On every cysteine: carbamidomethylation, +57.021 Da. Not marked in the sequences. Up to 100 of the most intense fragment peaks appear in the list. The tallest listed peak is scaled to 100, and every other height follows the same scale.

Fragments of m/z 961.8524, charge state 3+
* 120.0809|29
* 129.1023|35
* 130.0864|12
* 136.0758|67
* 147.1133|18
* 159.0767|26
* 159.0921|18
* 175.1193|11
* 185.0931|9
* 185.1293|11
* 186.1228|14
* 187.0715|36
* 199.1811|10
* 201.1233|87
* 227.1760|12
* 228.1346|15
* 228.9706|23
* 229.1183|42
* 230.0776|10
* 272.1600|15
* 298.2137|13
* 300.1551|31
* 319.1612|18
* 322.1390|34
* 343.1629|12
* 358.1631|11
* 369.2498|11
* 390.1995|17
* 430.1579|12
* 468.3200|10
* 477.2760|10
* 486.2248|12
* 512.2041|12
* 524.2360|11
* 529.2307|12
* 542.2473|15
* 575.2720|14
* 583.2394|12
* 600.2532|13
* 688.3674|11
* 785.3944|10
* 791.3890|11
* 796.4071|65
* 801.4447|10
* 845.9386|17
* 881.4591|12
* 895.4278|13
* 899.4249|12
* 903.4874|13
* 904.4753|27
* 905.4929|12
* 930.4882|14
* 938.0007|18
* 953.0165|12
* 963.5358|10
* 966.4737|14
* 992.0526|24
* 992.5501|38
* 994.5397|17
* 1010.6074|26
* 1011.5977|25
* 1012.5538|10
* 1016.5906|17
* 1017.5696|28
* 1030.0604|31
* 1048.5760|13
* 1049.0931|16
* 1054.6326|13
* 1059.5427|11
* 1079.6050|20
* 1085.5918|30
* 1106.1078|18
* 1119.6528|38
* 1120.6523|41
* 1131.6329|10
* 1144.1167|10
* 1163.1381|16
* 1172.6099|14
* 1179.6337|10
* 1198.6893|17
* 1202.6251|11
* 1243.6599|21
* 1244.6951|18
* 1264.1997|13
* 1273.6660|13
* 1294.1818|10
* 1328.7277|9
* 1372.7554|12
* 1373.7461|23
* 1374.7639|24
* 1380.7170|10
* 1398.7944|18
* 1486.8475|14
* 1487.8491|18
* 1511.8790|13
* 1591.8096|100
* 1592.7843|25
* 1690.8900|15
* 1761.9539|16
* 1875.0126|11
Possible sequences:
1. DIETTLDIGWEVLSILPERELTNVK (90%)
Molecular formula: C129H211N31O43 | Calculated monoisotopic mass: 2882.5277 Da | Bonds covered: 11 of 24 | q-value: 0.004 | Neutral mass: 2882.535 Da | Residues the ladder does not order: D1-I2, T4-L6, W10-V12, S14-I15, P17-V24
Assigned peaks:
- y1, 147.1133
- y9, 1085.5918
- y10, 1198.6893
- y12, 1398.7944
- y13, 1511.8790
- y16++, 963.5358
- y17++, 992.0526
- y18++, 1048.5760
- y19++, 1106.1078
- b2, 229.1183
- b3, 358.1631
- y1-H2O, 129.1023
- y1-NH3, 130.0864
- b5-H2O, 542.2473
- a2, 201.1233
- immonium W, 159.0921
- y17++ isotope, 992.5501

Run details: Sample details: organism: Metallosphaera javensis and Candidatus Micrarchaeota ARM-1; material: whole cells; treatment: co-culture with symbiont ARM-1. The digestion used trypsin. Spectra were acquired by HCD fragmentation; the instrument was Orbitrap Exploris 480.